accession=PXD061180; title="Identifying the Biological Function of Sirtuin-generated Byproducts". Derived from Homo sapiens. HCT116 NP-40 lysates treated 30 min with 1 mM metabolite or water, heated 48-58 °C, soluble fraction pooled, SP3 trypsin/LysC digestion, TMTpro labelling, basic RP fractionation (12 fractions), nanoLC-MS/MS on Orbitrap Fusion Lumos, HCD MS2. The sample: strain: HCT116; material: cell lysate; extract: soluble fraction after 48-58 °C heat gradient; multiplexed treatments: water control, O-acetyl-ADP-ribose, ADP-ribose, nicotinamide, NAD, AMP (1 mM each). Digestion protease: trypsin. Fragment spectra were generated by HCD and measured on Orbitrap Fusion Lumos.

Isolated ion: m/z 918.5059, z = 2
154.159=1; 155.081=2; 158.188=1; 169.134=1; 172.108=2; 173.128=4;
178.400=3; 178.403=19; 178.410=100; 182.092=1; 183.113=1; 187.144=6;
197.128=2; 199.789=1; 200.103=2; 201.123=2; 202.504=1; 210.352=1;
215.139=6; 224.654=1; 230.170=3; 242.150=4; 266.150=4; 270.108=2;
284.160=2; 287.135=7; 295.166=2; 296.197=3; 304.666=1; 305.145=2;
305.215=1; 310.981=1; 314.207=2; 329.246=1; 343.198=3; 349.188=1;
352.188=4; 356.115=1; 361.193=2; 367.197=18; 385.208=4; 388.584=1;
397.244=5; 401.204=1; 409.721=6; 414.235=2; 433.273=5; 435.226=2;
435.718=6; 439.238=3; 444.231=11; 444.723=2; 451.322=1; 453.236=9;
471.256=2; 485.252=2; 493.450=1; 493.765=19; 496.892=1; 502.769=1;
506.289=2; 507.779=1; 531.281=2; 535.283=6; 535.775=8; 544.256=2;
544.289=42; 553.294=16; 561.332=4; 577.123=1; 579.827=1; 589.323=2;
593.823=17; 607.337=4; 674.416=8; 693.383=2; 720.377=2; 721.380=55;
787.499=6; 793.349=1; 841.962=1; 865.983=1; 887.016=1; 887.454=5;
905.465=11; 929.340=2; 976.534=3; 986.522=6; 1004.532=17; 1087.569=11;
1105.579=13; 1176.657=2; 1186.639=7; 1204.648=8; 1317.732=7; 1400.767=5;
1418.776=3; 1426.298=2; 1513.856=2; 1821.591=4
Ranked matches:
  [TMTpro]-SNTNPSVTVITIQAS (prob. 0.99)
Chemical formula: C72[13C]7H135N19[15N]2O28
Calculated mass: 1834.9961 Da
Precursor error: +0.6 ppm
Intensity explained: 32%
Cleavages seen: 10 of 14
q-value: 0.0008
Protein: AP-1 complex subunit gamma-1 (AP1G1, O43747)
Location: 724-738
Species: Homo sapiens
Observed mass: 1834.997 Da
Cleavage: one end was not made by the enzyme
What each peak is: b4 = 721.380, b7 = 1004.532, b8 = 1105.579, b6 = 905.465, b8-18 = 1087.569, b9 = 1204.648, y3-18 = 287.135, b10 = 1317.732, b9-18 = 1186.639, b7-18 = 986.522, b11-18 = 1400.767, b6-18 = 887.454, int. PSV-18 = 266.150, b3 = 607.337, int. PSVT = 385.208, int. TIQ = 343.198, a7 = 976.534, b11 = 1418.776, int. TVI-18 = 296.197, y3 = 305.145, b2 = 506.289, a9 = 1176.657, a4 = 693.383, int. TIQA = 414.235, int. TVI = 314.207, b3-18 = 589.323, b12-18 = 1513.856, int. PSV = 284.160, y4-17 = 401.204, intact tag = 305.215